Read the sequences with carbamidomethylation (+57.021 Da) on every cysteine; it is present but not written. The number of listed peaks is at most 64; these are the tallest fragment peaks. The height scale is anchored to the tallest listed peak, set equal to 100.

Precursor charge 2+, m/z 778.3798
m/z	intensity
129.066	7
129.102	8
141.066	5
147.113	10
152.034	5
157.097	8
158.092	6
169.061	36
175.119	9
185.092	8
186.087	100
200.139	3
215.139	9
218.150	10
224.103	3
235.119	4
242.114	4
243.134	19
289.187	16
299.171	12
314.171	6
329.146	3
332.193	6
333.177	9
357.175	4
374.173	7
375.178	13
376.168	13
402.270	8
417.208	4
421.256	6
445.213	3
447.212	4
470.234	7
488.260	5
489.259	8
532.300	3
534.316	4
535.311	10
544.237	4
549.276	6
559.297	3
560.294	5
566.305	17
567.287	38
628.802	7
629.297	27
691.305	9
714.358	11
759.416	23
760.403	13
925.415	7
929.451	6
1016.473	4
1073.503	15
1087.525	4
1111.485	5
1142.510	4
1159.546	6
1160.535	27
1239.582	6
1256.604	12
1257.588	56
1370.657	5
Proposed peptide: GQLPSGSSQFPHGQ[Deamidated]K (prob. 99%)
Mods: deamidation on Q14
Elemental formula: C67H102N20O23
Matched intensity: 58%
Cleavages seen: 11 of 14
Organism: Homo sapiens
Order not shown by the fragments: G1-Q2, S8-Q9, G13-Q14
Ion assignments: 129.102 is y1-H2O | 147.113 is y1 | 157.097 is internal PS-CO | 158.092 is a2 | 169.061 is b2-NH3 | 185.092 is internal PS | 186.087 is b2 | 224.103 is internal PSG-H2O | 235.119 is internal PH | 242.114 is internal PSG | 299.171 is b3 | 329.146 is internal PSGS | 333.177 is y3 | 470.234 is y4 | 544.237 is internal PSGSSQ | 567.287 is y5 | 629.297 is y12 2+ | 714.358 is y6 | 929.451 is y8 | 1016.473 is y9 | 1073.503 is y10 | 1142.510 is y11-H2O | 1160.535 is y11 | 1239.582 is y12-H2O | 1257.588 is y12 | 1370.657 is y13

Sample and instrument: Taxonomy: Homo sapiens. Conditions of this sample: clinical group: histologically normal; time: adult; material: prostate; extract: basic reversed-phase peptide fractionation; method: basic reversed-phase fractionation, LTQ Orbitrap Elite; fraction: 02. Enzyme: trypsin. Peptides were fragmented with HCD.